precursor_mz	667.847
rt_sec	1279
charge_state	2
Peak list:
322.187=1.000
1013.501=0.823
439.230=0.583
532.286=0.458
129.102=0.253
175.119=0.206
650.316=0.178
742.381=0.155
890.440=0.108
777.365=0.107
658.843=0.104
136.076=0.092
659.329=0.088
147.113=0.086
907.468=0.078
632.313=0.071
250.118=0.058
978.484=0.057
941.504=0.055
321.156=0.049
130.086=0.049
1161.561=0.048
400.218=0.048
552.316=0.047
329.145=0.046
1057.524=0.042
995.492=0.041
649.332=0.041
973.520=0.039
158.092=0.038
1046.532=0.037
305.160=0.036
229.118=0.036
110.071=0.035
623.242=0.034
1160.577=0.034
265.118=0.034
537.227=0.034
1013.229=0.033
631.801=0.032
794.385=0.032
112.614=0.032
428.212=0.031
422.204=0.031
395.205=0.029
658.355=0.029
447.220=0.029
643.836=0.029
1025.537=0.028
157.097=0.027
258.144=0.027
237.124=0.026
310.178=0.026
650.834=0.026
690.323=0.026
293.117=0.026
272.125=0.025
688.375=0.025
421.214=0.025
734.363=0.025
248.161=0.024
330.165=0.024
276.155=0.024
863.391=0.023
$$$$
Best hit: GVDGVISNRDFR
Conf.: 0.99
Molecular formula: C56H91N19O19
Calculated monoisotopic mass: 1333.6739 Da
Intensity explained: 64%
Bond coverage: 8 of 11
Source protein: Peptidase M28 (Celly_2538, F0RIL1)
Location: 218-229
Protein's organism: Cellulophaga lytica
Precursor neutral mass: 1333.679 Da
Order not fixed by the main ion series: G1-V2, S7-N8, R9-D10
Peak assignments:
mz,ion
322.19,y2
1013.50,b10
532.29,y9 2+
129.10,a2
175.12,y1
742.38,b8
890.44,y7-NH3
777.37,y6-NH3
658.84,parent-H2O 2+
659.33,parent-NH3 2+
907.47,y7
1161.56,y10-NH3
400.22,a5
329.15,b4
995.49,b10-H2O
158.09,y1-NH3
1046.53,y9-NH3
305.16,y2-NH3
1160.58,b11
794.39,y6
428.21,b5
157.10,b2
690.32,y5-NH3
272.13,b3

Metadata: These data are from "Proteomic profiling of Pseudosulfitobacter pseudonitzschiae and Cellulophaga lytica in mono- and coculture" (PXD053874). Species listed for the study: Cellulophaga lytica and Pseudosulfitobacter pseudonitzschiae. Recorded for this sample: material: cells from agar colonies; medium: RMAR agar (1.2% agar). Cleaved with trypsin. Measured on Orbitrap Exploris 480 (HCD).